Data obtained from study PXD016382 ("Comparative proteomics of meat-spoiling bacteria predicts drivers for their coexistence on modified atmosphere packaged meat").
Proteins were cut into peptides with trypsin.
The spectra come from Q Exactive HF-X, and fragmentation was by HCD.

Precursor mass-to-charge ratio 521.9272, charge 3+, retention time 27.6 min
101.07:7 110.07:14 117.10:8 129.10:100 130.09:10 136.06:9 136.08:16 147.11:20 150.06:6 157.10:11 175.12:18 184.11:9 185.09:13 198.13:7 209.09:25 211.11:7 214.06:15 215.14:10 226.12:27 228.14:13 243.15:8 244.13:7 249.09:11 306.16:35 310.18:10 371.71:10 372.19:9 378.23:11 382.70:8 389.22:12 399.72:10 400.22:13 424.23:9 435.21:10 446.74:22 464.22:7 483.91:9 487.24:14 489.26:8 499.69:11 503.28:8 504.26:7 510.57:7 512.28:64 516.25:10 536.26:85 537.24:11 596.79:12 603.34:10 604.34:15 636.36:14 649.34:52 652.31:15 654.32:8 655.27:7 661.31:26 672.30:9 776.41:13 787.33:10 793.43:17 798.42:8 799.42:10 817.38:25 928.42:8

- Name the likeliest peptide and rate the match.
  NKENADDKITEMR
P(correct): 99%
Lower-ranked matches: -

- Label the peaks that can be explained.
  * 175.12 = y(1)
* 226.12 = b(2)-NH3
* 243.15 = b(2)
* 306.16 = y(2)
* 372.19 = b(3)
* 389.22 = y(6)²⁺
* 435.21 = y(3)
* 446.74 = y(7)²⁺
* 483.91 = y(12)³⁺
* 516.25 = prec-NH3³⁺
* 536.26 = y(4)
* 596.79 = y(10)²⁺
* 649.34 = y(5)
* 652.31 = y(11)-H2O²⁺
* 655.27 = b(6)-NH3
* 661.31 = y(11)²⁺
* 672.30 = b(6)
* 787.33 = b(7)